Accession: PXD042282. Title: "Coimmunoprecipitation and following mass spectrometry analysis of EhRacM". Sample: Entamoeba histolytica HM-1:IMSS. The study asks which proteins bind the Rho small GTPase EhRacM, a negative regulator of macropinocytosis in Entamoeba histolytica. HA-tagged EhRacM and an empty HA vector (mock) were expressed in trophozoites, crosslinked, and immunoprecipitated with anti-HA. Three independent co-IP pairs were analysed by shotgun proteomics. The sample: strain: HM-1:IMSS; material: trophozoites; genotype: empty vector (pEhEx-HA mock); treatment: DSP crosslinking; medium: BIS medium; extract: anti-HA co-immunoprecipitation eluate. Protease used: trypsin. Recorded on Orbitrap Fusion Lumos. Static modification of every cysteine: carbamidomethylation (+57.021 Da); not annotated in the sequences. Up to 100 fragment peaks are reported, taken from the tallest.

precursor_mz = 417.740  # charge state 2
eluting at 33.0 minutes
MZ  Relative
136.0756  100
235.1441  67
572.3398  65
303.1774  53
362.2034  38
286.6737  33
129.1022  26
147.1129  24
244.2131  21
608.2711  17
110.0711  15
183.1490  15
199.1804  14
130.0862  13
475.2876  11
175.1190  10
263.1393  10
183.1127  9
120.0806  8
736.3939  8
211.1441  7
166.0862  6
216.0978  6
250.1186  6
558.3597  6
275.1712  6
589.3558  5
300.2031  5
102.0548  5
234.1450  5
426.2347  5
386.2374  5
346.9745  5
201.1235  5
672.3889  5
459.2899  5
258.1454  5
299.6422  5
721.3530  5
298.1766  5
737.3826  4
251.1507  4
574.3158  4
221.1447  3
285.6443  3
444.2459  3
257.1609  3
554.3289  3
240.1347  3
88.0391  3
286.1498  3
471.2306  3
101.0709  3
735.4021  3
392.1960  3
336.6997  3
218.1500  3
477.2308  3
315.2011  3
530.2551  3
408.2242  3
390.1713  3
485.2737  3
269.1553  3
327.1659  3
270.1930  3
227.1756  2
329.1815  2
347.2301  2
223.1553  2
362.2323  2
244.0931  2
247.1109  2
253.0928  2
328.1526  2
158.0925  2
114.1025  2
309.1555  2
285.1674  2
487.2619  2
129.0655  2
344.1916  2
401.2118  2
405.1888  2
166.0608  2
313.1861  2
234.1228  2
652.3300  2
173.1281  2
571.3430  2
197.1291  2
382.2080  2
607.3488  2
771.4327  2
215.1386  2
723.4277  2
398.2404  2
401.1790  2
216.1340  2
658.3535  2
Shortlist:
1. VYPISQK | confident
Modifications: none
Cleavages seen: 6 of 6
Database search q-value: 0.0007
Order not fixed by the main ion series: none
What each peak is:
147.1129: y1
275.1712: y2
362.2034: y3
475.2876: y4
572.3398: y5
286.6737: y5++
735.4021: y6
263.1393: b2
129.1022: y1-H2O
130.0862: y1-NH3
257.1609: y2-H2O
258.1454: y2-NH3
344.1916: y3-H2O
554.3289: y5-H2O
235.1441: a2
173.1281: int(IS-CO)
183.1127: int(IS-H2O)
183.1490: int(PI-CO)
201.1235: int(IS)
211.1441: int(PI)
216.0978: int(SQ)
298.1766: int(PIS)
329.1815: int(ISQ)
426.2347: int(PISQ)
101.0709: imm Q
136.0756: imm Y